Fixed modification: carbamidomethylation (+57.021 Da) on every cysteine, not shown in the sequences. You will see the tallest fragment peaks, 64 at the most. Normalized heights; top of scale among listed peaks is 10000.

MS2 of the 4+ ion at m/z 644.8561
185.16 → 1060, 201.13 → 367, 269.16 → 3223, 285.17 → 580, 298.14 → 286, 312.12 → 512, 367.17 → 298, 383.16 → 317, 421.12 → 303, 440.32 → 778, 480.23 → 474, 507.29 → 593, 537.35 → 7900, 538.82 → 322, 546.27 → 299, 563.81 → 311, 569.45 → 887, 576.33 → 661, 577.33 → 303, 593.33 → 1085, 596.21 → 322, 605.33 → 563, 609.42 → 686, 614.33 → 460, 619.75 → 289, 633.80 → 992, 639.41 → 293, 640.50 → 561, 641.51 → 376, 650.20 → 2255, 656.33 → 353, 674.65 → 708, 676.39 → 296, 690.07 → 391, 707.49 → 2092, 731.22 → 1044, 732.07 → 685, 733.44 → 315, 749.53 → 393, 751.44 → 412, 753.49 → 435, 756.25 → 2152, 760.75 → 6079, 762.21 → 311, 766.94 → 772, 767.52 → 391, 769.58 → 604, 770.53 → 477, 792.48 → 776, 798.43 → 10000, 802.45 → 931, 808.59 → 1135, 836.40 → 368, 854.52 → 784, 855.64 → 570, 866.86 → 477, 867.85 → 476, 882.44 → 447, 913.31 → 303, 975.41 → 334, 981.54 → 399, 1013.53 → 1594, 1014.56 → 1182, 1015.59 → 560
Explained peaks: b2+ at 185.16, b3+ at 298.14, y5+ at 569.45, y11++ at 650.20, y12++ or b7-H2O+ at 707.49, y7+ at 753.49, y13++ at 756.25, y20+++ at 760.75, y21+++ at 798.43, y8+ at 854.52
Leading candidate: ALISSRPDLLPDFHCTLAPALIR
Confidence: 99%
Lower-ranked matches: none in contention
Modifications: only the fixed ones
Calculated monoisotopic mass: 2575.3945 Da
Precursor error: +0.3 ppm
Explained intensity: 40%
Cleavages seen: 7 of 22
Protein: Cullin-associated NEDD8-dissociated protein 2 (Cand2, Q6ZQ73)
Protein's organism: Mus musculus
Measured neutral mass: 2575.395 Da
Cleavage: one end was not made by the enzyme
Residues whose order the peaks leave open: A1-L2, S4-L10, P11-D12, F13-C15, L17-A18, P19-R23

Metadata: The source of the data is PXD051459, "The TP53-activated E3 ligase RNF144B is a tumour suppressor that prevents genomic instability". The analysed material came from Mus musculus. Sample conditions: material: oncogene-expressing (E1A, HRas G12V) mouse embryonic fibroblasts; genotype: Rnf144b knockdown (shRNA); medium: DMEM with 10% FBS. Enzyme: trypsin. Precursors were fragmented using HCD; instrument: Orbitrap Eclipse. Low-resolution MS/MS; allow 0.5 m/z on fragment masses.